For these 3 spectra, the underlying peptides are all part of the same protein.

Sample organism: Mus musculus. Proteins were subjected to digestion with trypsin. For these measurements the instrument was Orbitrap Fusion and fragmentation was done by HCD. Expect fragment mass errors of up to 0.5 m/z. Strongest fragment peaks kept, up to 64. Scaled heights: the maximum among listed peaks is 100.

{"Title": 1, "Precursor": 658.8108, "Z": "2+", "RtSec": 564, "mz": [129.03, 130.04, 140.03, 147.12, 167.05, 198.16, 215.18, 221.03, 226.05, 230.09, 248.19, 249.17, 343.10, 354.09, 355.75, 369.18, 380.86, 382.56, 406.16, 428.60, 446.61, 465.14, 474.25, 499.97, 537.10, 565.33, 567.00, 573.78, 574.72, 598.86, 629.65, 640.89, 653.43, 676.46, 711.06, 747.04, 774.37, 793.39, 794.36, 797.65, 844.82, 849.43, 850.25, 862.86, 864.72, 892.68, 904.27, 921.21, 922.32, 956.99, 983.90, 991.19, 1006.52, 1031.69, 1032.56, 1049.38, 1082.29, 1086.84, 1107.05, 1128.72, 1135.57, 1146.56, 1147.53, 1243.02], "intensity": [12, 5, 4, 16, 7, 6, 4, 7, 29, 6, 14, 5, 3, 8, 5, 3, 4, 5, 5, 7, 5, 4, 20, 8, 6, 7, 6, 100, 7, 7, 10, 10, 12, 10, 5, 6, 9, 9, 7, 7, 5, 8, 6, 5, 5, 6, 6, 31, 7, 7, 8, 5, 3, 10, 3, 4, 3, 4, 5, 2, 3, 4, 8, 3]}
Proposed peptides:
1) VAPQQCSEPETK | 99%
Identified fragments:
| m/z | ion |
|---|---|
| 147.12 | y1 |
| 248.19 | y2 |
| 474.25 | y4 |
| 793.39 | y7 |
| 921.21 | y8 |
| 1049.38 | y9 |
| 1146.56 | y10 |
| 573.78 | y10++ |
| 129.03 | y1-H2O |
| 230.09 | y2-H2O |

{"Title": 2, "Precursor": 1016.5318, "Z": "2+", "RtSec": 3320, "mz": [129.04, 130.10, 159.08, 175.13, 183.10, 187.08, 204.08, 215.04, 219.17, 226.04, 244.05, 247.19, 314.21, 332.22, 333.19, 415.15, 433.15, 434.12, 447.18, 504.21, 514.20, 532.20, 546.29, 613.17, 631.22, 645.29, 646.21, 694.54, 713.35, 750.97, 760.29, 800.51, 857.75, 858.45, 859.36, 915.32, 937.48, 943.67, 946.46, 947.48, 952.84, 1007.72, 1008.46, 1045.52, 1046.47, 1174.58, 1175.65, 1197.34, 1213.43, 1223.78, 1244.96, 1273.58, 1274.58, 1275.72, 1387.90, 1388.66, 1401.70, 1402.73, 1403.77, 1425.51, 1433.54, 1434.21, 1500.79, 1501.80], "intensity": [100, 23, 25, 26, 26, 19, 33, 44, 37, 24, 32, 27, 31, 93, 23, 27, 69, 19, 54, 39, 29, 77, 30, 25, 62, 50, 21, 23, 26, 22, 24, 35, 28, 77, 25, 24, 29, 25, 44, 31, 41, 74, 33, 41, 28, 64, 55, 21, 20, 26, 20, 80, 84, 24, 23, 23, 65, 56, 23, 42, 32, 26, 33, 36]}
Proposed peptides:
1) TTDDVVKVEVWDVVDKGK | 99%
Identified fragments:
| m/z | ion |
|---|---|
| 204.08 | y2 |
| 332.22 | y3 |
| 447.18 | y4 |
| 546.29 | y5 |
| 645.29 | y6 |
| 760.29 | y7 |
| 946.46 | y8 |
| 1045.52 | y9 |
| 1174.58 | y10 |
| 1273.58 | y11 |
| 1401.70 | y12 |
| 1500.79 | y13 |
| 750.97 | y13++ |
| 800.51 | y14++ |
| 433.15 | b4 |
| 532.20 | b5 |
| 631.22 | b6 |
| 858.45 | b8 |
| 694.54 | b12++ |
| 943.67 | b17++ |
| 129.04 | y1-H2O |
| 187.08 | y2-NH3 |
| 314.21 | y3-H2O |
| 415.15 | b4-H2O |
| 514.20 | b5-H2O |
| 613.17 | b6-H2O |
| 175.13 | a2 |
| 504.21 | a5 |
| 915.32 | y16++ or b16++ |
| 1007.72 | prec-H2O++ |
| 1008.46 | prec-NH3++ |
| 159.08 | imm. W |
| 434.12 | b4 iso1 |
| 646.21 | y6 iso1 |
| 859.36 | b8 iso1 |
| 947.48 | y8 iso1 |
| 1046.47 | y9 iso1 |
| 1175.65 | y10 iso1 |
| 1402.73 | y12 iso1 |
| 1501.80 | y13 iso1 |

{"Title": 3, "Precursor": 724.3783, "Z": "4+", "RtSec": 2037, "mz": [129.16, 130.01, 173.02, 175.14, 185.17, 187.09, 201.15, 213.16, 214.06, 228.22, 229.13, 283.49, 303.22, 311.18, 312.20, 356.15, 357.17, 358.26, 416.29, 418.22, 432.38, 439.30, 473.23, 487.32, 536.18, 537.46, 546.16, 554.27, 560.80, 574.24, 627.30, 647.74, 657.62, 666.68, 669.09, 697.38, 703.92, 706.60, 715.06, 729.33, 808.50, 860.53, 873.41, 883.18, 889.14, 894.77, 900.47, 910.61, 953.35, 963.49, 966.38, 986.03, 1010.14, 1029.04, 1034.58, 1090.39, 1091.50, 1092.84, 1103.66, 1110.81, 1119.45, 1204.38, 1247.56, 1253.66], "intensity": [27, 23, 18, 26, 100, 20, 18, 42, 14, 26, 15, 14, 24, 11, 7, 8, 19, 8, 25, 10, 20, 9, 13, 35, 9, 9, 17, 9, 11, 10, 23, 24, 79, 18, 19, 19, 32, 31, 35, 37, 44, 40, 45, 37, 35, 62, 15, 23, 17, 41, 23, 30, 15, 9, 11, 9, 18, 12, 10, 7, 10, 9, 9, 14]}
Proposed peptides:
1) LVGSEQAPGRDKNIPAGLQSM[Oxidation]NQALQR | 99%
Identified fragments:
| m/z | ion |
|---|---|
| 175.14 | y1 |
| 303.22 | y2 |
| 416.29 | y3 |
| 487.32 | y4 |
| 729.33 | y6 |
| 963.49 | y8 |
| 1091.50 | y9 |
| 894.77 | y25+++ |
| 213.16 | b2 |
| 357.17 | b4 |
| 1110.81 | b11 |
| 1010.14 | b20++ |
| 356.15 | y6-H2O++ |
| 808.50 | b16-H2O++ |
| 185.17 | a2 |

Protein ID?
Rab-like protein 6 (Rabl6, Q5U3K5).

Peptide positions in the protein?
LVGSEQAPGRDKNIPAGLQSMNQALQR (8-34), TTDDVVKVEVWDVVDKGK (89-106), VAPQQCSEPETK (496-507).

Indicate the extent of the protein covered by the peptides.
In residues: 57 of 725, or 8%.